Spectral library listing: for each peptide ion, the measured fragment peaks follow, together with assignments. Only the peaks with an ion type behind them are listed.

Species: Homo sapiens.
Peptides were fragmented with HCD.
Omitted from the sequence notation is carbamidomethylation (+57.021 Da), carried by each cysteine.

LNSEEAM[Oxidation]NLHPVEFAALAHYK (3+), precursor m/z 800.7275
189.088, 7 "internal-SE-CO" / 200.140, 13 "a2" / 202.082, 12 "internal-NS"
211.108, 41 "b2-NH3" / 217.083, 14 "internal-SE" / 228.135, 81 "b2"
297.156, 10 "b3-H2O" / 298.139, 10 "b3-NH3" / 301.131, 14 "internal-HY"
310.177, 22 "y2" / 315.167, 17 "b3" / 326.172, 8 "internal-PVE"
331.126, 6 "internal-NSE" / 346.124, 8 "internal-SEE" / 426.199, 8 "b4-H2O"
427.186, 6 "b4-NH3" / 447.236, 28 "y3" / 460.166, 6 "internal-NSEE"
518.274, 21 "y4" / 623.335, 12 "y11^2+" / 631.360, 10 "y5"
682.857, 7 "y12-H2O^2+" / 683.361, 8 "y12-H2O^2+ M+1" / 691.866, 14 "y12^2+"
702.396, 16 "y6" / 773.431, 11 "y7" / 878.946, 17 "y15^2+"
882.469, 10 "y16-CH4SO^2+" / 914.468, 26 "y16^2+" / 914.968, 32 "y16^2+ M+1"
920.504, 17 "y8" / 970.484, 11 "y17-NH3^2+" / 978.987, 20 "y17^2+"
979.485, 29 "y17^2+ M+1" / 1034.994, 6 "y18-NH3^2+" / 1043.498, 8 "y18^2+"
1044.007, 12 "y18^2+ M+1" / 1049.545, 14 "y9" / 1055.025, 19 "y19-CH4SO^2+"
1055.524, 29 "y19-CH4SO^2+ M+1" / 1087.029, 24 "y19^2+" / 1087.525, 51 "y19^2+ M+1"
1144.039, 6 "y20^2+" / 1148.602, 7 "y10" / 1245.666, 100 "y11"
1382.722, 24 "y12"
Probability: 99%